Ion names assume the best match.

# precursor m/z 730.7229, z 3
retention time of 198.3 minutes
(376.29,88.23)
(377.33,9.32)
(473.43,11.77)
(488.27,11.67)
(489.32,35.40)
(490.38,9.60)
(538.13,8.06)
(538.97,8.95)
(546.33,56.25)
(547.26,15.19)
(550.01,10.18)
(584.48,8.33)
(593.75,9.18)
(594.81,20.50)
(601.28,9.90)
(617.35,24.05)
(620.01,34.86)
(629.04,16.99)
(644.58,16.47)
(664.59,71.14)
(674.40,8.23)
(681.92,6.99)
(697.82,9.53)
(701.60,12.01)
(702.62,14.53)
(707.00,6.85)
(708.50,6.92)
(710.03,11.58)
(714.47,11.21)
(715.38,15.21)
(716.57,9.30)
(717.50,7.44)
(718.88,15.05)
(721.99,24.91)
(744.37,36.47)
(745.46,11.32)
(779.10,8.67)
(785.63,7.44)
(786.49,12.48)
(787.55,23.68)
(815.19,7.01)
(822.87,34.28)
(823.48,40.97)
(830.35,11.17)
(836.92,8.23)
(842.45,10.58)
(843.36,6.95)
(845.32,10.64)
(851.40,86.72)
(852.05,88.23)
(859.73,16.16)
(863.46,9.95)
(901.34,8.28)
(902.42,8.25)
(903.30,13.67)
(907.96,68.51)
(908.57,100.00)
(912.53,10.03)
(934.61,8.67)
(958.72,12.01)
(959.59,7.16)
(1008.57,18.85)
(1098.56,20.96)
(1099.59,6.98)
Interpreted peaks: 376.29 = y1 +K[+229.1629], 489.32 = y2 +L, 546.33 = y3 +G, 617.35 = y4 +A, 863.46 = y6 +MD, 934.61 = y7 +A, 744.37 = b5, 912.53 = b7 +PA, 1098.56 = b8 +W, 550.01 = b8²⁺, 593.75 = b9²⁺ +S, 629.04 = b10²⁺ +A, 664.59 = b11²⁺ +A, 787.55 = b13²⁺ +MD, 822.87 = b14²⁺ +A, 851.40 = b15²⁺ +G, 907.96 = b16²⁺ +L, 620.01 = b10-H2O²⁺, 842.45 = b15-H2O²⁺, 488.27 = a3, 377.33 = y1 isotope, 490.38 = y2 isotope, 547.26 = y3 isotope, 745.46 = b5 isotope, 1099.59 = b8 isotope
Shortlist:
1. [+229.1629]-ANTDLPAWSAAMDAGLK[+229.1629]	firm, 99%
Mods: a TMT 6/10/11-plex tag on the N-terminus and a TMT 6/10/11-plex tag on K17
Elemental formula: C91[13C]8H158N22[15N]2O29S
Theoretical neutral mass: 2189.1556 Da
From protein: Triokinase/FMN cyclase (Tkfc, Q4KLZ6)
Protein's organism: Rattus norvegicus
Order not fixed by the main ion series: A1-L5, P6-A7, M12-D13

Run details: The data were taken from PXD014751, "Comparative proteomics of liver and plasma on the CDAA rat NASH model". Sample organism: Rattus norvegicus. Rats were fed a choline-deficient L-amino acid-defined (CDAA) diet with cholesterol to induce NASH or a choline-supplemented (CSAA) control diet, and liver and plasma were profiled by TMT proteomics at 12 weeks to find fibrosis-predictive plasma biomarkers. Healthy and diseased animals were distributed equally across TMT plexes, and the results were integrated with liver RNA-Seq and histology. Sample conditions: strain: Han Wistar (RjHan:WI); time: 12 weeks on diet; diet: CDAA and CSAA animals mixed in one TMT plex. Digestion of the proteins employed trypsin. Recorded with CID fragmentation (instrument: Orbitrap Fusion Lumos). Low-resolution MS/MS; allow 0.5 m/z on fragment masses.